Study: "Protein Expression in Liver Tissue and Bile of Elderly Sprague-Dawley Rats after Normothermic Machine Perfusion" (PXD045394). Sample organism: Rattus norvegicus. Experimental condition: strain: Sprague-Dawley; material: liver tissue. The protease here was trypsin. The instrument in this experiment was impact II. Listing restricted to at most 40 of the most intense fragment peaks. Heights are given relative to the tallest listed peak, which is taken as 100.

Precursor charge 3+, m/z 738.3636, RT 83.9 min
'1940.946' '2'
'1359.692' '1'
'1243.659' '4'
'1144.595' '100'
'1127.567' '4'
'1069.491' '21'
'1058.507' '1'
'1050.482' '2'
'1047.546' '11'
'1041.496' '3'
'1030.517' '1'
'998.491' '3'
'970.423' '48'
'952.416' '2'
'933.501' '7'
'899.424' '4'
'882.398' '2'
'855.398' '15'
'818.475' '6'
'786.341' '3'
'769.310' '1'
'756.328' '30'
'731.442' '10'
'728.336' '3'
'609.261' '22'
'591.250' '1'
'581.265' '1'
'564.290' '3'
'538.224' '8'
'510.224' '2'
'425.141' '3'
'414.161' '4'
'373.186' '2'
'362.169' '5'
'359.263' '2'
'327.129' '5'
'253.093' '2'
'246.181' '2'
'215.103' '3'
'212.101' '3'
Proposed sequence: DHGDLAFVDVPNDSPFQIVK
Match confidence: confident, 99%
Molecular formula: C100H149N25O32
Theoretical neutral mass: 2212.0800 Da
Explained intensity: 94%
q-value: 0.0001
Protein's organism: Rattus norvegicus
Measured neutral mass: 2212.069 Da
Stretches of unproven order: D1-H2, G3-D4, P15-Q17, V19-K20
Peaks accounted for:
246.181,y2 +VK
359.263,y3 +I
731.442,y6 +PFQ
818.475,y7 +S
933.501,y8 +D
1047.546,y9 +N
1144.595,y10 +P
1243.659,y11 +V
253.093,b2 +DH
425.141,b4 +GD
538.224,b5 +L
609.261,b6 +A
756.328,b7 +F
855.398,b8 +V
970.423,b9 +D
1069.491,b10 +V
1030.517,y9-NH3
1127.567,y10-NH3
564.290,y10-NH3++
591.250,b6-H2O
952.416,b9-H2O
581.265,a6
728.336,a7
1041.496,a10
212.101,int(PN)
215.103,int(VD)
327.129,int(PND)
362.169,int(FVD)
373.186,int(PFQ)
414.161,int(PNDS)